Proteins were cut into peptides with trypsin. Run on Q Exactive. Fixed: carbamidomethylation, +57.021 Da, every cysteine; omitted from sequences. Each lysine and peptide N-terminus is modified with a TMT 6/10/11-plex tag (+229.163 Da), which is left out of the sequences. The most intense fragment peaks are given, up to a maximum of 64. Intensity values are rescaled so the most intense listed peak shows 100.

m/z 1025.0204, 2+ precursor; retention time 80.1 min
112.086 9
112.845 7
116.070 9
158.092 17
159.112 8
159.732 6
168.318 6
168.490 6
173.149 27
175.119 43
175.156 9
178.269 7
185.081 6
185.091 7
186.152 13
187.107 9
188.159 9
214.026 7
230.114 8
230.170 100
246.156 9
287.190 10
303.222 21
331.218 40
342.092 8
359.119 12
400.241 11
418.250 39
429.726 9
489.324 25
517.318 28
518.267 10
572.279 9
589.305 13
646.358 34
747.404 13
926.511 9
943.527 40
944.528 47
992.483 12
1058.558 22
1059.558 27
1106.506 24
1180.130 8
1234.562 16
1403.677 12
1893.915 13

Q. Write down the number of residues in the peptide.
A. Residues: 17.

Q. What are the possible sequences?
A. TSVQ[+0.9840]TEDDQLIAGQSAR (confidence 0.99)

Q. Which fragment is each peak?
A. {"y1": 175.12, "y2": 246.16, "y5": 518.27, "y6": 589.31, "y9": 943.53, "y10": 1058.56, "y13": 1403.68, "b1": 331.22, "b2": 418.25, "b3": 517.32, "b4": 646.36, "b5": 747.40, "b8": 1106.51, "b9": 1234.56, "y1-NH3": 158.09, "y6-NH3": 572.28, "y9-NH3": 926.51, "b2-H2O": 400.24, "a1": 303.22, "a3": 489.32, "internal SV-CO": 159.11, "internal SV": 187.11, "internal DDQ": 359.12, "imm. R-NH3": 112.09, "cleaved tag": 230.17, "y9+i": 944.53, "y10+i": 1059.56}

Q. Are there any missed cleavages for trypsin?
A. No, none.

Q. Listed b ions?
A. b1, b2, b3, b4, b5, b8 and b9.